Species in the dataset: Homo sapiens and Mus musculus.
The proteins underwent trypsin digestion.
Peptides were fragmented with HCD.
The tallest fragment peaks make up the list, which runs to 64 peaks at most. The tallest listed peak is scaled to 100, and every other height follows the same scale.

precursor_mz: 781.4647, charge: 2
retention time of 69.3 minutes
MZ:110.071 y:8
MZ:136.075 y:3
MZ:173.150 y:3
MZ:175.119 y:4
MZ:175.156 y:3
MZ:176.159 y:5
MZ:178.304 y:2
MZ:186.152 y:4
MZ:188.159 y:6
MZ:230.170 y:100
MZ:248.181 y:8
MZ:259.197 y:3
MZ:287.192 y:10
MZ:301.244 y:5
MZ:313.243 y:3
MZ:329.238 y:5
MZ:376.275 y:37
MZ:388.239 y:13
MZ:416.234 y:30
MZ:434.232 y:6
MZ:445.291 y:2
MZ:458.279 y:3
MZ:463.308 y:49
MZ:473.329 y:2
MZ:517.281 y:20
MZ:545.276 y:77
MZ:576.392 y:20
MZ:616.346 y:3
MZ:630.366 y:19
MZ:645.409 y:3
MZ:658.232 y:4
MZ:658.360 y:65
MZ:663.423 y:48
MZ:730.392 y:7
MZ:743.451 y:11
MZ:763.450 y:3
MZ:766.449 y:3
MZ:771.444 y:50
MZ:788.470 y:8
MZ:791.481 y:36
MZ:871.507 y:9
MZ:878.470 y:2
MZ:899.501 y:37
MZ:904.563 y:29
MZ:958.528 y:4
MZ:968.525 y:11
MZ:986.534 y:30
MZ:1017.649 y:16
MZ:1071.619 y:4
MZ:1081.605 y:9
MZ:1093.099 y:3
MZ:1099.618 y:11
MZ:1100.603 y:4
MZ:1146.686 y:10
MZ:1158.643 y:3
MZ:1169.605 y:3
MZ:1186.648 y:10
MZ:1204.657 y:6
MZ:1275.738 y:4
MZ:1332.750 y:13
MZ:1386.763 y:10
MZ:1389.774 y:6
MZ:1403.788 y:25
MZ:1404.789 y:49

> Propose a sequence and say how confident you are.
(tmt)-GEELLQSLSK(tmt), 0.99

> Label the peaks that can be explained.
230.170 whole tag, 259.197 a(1), 287.192 b(1), 376.275 y(1), 388.239 a(2), 416.234 b(2), 463.308 y(2), 517.281 a(3), 545.276 b(3), 576.392 y(3), 630.366 a(4), 645.409 y(4)-H2O, 658.360 b(4), 663.423 y(4), 743.451 a(5), 771.444 b(5), 791.481 y(5), 871.507 a(6), 899.501 b(6), 904.563 y(6), 968.525 b(7)-H2O, 986.534 b(7), 1017.649 y(7), 1071.619 a(8), 1081.605 b(8)-H2O, 1099.618 b(8), 1146.686 y(8), 1186.648 b(9), 1275.738 y(9)

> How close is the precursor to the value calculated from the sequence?
The calculated m/z is 781.4637, so the error is +1.3 ppm.

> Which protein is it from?
Stalled ribosome sensor GCN1 (Gcn1, E9PVA8, Mus musculus), residues 2625 to 2634.